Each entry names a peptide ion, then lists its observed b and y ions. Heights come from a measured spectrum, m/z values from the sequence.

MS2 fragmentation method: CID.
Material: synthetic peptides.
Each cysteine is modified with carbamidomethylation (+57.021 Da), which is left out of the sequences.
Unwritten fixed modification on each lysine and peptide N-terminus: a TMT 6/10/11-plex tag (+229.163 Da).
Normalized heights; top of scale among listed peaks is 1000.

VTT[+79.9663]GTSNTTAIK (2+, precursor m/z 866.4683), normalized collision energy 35
329.239; 130 [b1]
376.276; 370 [y1]
430.286; 90 [b2]
489.360; 230 [y2]
560.397; 130 [y3]
561.322; 30 [y9^2]
611.300; 50 [b3]
661.445; 100 [y4]
668.322; 20 [b4]
702.353; 30 [y11^2]
762.492; 130 [y5]
769.369; 200 [b5]
876.535; 80 [y6]
963.567; 170 [y7]
970.444; 50 [b7]
1064.615; 60 [y8]
1071.492; 10 [b8]
1121.636; 1000 [y9]
1172.540; 10 [b9]
1243.577; 30 [b10]
1302.650; 20 [y10]
1356.661; 160 [b11]
1403.698; 40 [y11]

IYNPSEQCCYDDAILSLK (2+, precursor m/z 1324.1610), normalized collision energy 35
376.276; 100 [y1]
489.360; 150 [y2]
506.318; 260 [b2]
576.392; 510 [y3]
620.361; 710 [b3]
689.476; 540 [y4]
713.876; 20 [y10^2]
717.413; 80 [b4]
802.560; 190 [y5]
804.445; 160 [b5]
857.921; 10 [y12^2]
873.597; 1000 [y6]
922.442; 10 [y13^2]
933.488; 480 [b6]
965.958; 20 [y14^2]
988.624; 740 [y7]
1014.484; 170 [y15^2]
1061.547; 380 [b7]
1103.651; 210 [y8]
1153.038; 20 [y17^2]
1221.577; 190 [b8]
1266.714; 170 [y9]
1381.608; 100 [b9]
1426.745; 180 [y10]
1544.671; 100 [b10]
1586.776; 270 [y11]
1659.698; 550 [b11]
1714.834; 170 [y12]
1774.725; 680 [b12]
1843.877; 80 [y13]
1845.762; 200 [b13]
1930.909; 80 [y14]
1958.846; 230 [b14]

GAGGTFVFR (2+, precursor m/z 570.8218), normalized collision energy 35
175.119; 160 [y1]
287.192; 110 [b1]
322.187; 50 [y2]
358.229; 120 [b2]
415.250; 70 [b3]
421.256; 30 [y3]
472.272; 60 [b4]
573.319; 40 [b5]
669.372; 20 [y5]
720.388; 680 [b6]
726.393; 50 [y6]
783.415; 220 [y7]
819.456; 1000 [b7]
854.452; 130 [y8]
966.525; 460 [b8]